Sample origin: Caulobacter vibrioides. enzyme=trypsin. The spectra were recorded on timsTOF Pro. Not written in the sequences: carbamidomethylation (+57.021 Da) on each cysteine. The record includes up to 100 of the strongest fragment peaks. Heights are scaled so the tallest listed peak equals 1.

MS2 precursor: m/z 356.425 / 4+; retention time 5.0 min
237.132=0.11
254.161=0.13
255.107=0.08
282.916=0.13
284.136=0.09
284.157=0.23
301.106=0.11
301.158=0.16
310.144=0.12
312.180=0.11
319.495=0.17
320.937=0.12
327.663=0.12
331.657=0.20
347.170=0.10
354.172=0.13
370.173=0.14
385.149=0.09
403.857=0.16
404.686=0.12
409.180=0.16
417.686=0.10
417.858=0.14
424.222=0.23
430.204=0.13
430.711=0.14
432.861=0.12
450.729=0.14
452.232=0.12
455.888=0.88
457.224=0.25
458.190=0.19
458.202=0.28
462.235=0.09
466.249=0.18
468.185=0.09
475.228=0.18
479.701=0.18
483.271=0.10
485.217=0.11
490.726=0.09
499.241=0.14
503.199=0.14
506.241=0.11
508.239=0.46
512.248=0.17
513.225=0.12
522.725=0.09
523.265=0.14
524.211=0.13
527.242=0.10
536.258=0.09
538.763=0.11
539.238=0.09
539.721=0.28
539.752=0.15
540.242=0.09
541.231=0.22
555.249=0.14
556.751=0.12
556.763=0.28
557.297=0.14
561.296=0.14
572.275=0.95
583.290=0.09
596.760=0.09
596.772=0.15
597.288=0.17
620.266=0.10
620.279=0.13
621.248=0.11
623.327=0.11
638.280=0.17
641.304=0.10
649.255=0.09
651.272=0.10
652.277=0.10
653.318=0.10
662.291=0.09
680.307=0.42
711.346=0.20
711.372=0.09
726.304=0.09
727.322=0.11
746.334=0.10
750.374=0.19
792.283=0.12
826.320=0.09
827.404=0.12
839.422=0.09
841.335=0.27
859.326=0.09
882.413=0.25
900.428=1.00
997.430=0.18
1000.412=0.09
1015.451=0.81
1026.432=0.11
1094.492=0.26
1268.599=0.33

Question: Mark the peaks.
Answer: 347.170 y3 +GDR; 475.228 y4 +Q; 572.275 y5 +P; 900.428 y8 +GDR; 1015.451 y9 +D; 508.239 y9++; 556.763 y10++ +P; 1268.599 y11 +R; 455.888 y12+++ +P; 523.265 b5; 538.763 b10++; 457.224 y4-H2O; 458.202 y4-NH3; 555.249 y5-NH3; 711.346 y6-NH3; 882.413 y8-H2O; 997.430 y9-H2O; 1094.492 y10-H2O; 506.241 b5-NH3

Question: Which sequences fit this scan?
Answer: GPRPDGDRPQGDR - 99%